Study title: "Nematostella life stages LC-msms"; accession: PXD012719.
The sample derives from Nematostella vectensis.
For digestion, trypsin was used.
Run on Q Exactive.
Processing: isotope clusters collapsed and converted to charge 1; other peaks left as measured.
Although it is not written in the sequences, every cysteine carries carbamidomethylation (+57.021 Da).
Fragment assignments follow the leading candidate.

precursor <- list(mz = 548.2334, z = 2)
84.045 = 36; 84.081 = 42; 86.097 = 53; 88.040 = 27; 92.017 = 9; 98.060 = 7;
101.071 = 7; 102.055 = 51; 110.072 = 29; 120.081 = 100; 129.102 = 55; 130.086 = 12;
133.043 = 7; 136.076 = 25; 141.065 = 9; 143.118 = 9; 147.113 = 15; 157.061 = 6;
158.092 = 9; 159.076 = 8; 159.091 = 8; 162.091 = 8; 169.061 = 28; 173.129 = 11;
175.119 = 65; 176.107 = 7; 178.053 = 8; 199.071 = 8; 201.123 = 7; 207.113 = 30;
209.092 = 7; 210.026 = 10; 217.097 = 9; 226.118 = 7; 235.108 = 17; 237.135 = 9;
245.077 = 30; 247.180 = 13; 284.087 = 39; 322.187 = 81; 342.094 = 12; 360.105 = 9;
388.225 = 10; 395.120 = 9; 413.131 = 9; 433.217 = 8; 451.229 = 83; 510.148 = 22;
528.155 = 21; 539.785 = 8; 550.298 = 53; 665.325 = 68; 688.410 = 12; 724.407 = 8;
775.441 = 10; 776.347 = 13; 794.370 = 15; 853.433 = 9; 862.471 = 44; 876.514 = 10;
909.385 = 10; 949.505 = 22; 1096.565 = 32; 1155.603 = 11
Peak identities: 84.045: Imm-E-H2O, 88.040: Imm-D, 102.055: a1, 120.081: Imm-F, 158.092: y1-NH3, 159.076: a2, 169.061: b2-H2O, 175.119: y1, 245.077: int(DE), 284.087: b3-H2O, 322.187: y2, 342.094: int(DED-H2O), 360.105: int(DED), 413.131: b4-H2O, 433.217: y3-H2O, 451.229: y3, 528.155: b5-H2O, 550.298: y4, 665.325: y5, 794.370: y6
Call: EGDEDVEFR
Chance of being right: 99%
Alternative assignments: -
Molecular formula: C45H66N12O20
Theoretical neutral mass: 1094.4516 Da
Protein match: Alanine--tRNA ligase (NEMVEDRAFT_v1g189992, A7SHU9)
Location: 550-558
Protein's organism: Nematostella vectensis
Precursor neutral mass: 1094.452 Da
Order not shown by the fragments: E1-D3